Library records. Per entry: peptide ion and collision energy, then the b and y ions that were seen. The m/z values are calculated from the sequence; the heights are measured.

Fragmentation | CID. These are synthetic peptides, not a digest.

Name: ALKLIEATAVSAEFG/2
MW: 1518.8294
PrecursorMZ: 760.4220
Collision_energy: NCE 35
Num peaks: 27
223.108 4 y2+
313.223 1 b3+
352.150 4 y3+
423.187 3 y4+
426.307 4 b4+
510.219 32 y5+
539.392 19 b5+
549.332 1 b11++
584.850 3 b12++
609.288 15 y6+
649.372 20 b13++
668.434 20 b6+
680.325 19 y7+
722.906 26 b14++
724.903 2 y14++
739.471 27 b7+
781.373 9 y8+
840.519 22 b8+
852.410 11 y9+
911.556 18 b9+
981.452 17 y10+
1010.624 100 b10+
1094.536 3 y11+
1097.656 11 b11+
1168.694 10 b12+
1207.620 3 y12+
1297.736 24 b13+

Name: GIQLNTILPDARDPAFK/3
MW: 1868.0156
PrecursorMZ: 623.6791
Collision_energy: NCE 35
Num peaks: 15
299.171 37 b3+
402.722 39 y7++
412.255 20 b4+
462.271 32 y4+
508.762 73 y9++
526.298 9 b5+
565.304 71 y10++
672.370 34 y12++
704.383 7 b13++
729.391 84 y13++
740.430 9 b7+
785.933 100 y14++
849.962 77 y15++
853.514 23 b8+
1016.516 2 y9+

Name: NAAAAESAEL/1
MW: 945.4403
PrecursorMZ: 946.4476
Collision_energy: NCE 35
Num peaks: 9
399.199 3 b5+
528.241 14 b6+
548.256 4 y5+
615.273 15 b7+
619.293 5 y6+
686.310 34 b8+
690.330 4 y7+
761.368 10 y8+
815.353 100 b9+

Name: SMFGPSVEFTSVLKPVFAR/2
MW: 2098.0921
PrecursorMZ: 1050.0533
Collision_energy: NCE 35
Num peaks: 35
393.224 4 y3+
492.293 2 y4+
508.816 2 y9++
589.346 100 y5+
632.874 3 y11++
697.396 2 y12++
706.323 2 b7+
717.441 43 y6+
746.930 4 y13++
790.446 2 y14++
830.525 47 y7+
835.365 3 b8+
838.972 44 y15++
867.483 60 y16++
929.593 16 y8+
941.017 78 y17++
982.434 3 b9+
1006.537 3 y18++
1016.625 30 y9+
1083.482 3 b10+
1117.673 35 y10+
1170.514 2 b11+
1264.741 46 y11+
1269.582 5 b12+
1382.666 7 b13+
1393.784 72 y12+
1492.852 10 y13+
1510.761 6 b14+
1579.884 4 y14+
1676.937 8 y15+
1706.882 3 b16+
1733.958 6 y16+
1853.951 1 b17+
1881.027 1 y17+
1924.988 3 b18+

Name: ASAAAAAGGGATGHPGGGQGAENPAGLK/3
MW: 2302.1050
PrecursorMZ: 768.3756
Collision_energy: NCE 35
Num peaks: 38
301.151 2 b4+
372.188 4 b5+
443.225 6 b6+
485.308 1 y5+
514.262 10 b7+
571.283 4 b8+
599.351 1 y6+
603.286 1 b16++
626.818 17 y14++
628.305 6 b9+
631.797 3 b17++
660.308 1 b18++
685.326 4 b10+
695.347 6 y15++
724.337 22 b19++
728.394 3 y7+
752.848 2 b20++
756.363 10 b11+
774.382 1 y17++
809.900 10 y18++
838.411 18 y19++
852.888 8 b22++
856.452 3 y9+
857.411 7 b12+
866.922 38 y20++
895.432 100 y21++
909.909 13 b23++
914.433 2 b13+
930.951 52 y22++
958.436 2 b24++
966.470 39 y23++
993.954 2 b25++
1001.988 20 y24++
1037.507 4 y25++
1051.492 6 b14+
1073.025 2 y26++
1079.007 2 b27++
1252.628 2 y14+

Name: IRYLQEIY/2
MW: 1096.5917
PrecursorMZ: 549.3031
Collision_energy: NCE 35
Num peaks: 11
182.081 15 y1+
270.192 3 b2+
295.165 5 y2+
402.224 11 b6++
424.208 3 y3+
433.256 1 b3+
458.766 100 b7++
674.398 11 b5+
803.441 30 b6+
828.414 4 y6+
916.525 64 b7+

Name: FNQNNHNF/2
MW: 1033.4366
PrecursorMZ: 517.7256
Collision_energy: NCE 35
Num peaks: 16
166.086 50 y1+
262.119 65 b2+
280.129 15 y2+
378.165 15 b6++
387.170 25 y6++
390.177 40 b3+
417.188 25 y3+
435.186 90 b7++
444.191 55 y7++
504.220 15 b4+
531.231 20 y4+
645.274 75 y5+
755.322 35 b6+
773.333 100 y6+
869.365 15 b7+
887.375 20 y7+